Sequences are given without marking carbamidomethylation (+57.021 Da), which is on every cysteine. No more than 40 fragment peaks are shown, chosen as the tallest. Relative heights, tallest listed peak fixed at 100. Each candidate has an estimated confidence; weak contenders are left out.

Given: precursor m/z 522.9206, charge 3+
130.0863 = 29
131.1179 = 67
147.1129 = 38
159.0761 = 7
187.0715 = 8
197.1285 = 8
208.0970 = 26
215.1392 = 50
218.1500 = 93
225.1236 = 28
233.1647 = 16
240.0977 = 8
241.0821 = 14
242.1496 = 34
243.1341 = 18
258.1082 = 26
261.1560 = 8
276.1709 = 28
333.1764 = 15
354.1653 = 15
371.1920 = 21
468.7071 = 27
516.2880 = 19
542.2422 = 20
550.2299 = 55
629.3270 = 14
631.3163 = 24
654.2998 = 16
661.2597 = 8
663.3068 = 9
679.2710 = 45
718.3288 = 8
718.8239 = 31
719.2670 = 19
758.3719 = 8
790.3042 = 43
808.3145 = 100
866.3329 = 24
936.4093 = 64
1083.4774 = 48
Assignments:
147.1129  y1 +K
218.1500  y2 +A
333.1764  y3 +D
550.2299  y5 +GC
679.2710  y6 +E
808.3145  y7 +E
936.4093  y8 +K
468.7071  y8(2+)
1083.4774  y9 +F
542.2422  y9(2+)
663.3068  y11(2+) +EL
242.1496  b2 +LQ
371.1920  b3 +E
130.0863  y1-NH3
661.2597  y6-H2O
790.3042  y7-H2O
654.2998  y11-H2O(2+)
718.3288  y12-H2O(2+)
718.8239  y12-NH3(2+)
225.1236  b2-NH3
354.1653  b3-NH3
159.0761  int(EG-CO)
187.0715  int(EG)
215.1392  int(EL-CO)
240.0977  int(QE-H2O)
243.1341  int(EL)
258.1082  int(QE)
276.1709  int(FK)
Possible peptides:
1. LQELFKEEGCDAK (confidence 99%)
Modified residues: only the fixed ones
Explained intensity: 78%
Bond coverage: 10 of 12
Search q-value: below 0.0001
Protein's organism: Cajanus cajan

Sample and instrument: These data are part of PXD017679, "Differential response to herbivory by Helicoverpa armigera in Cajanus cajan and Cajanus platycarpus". Sample origin: Cajanus cajan. Leaf proteomes of pod borer susceptible Cajanus cajan and resistant wild relative Cajanus platycarpus are compared after Helicoverpa armigera herbivory. The design likely includes control and herbivore-fed leaves at time points such as 96 h. Conditions of this sample: material: leaf. The digesting enzyme was trypsin. Source instrument: Q Exactive HF.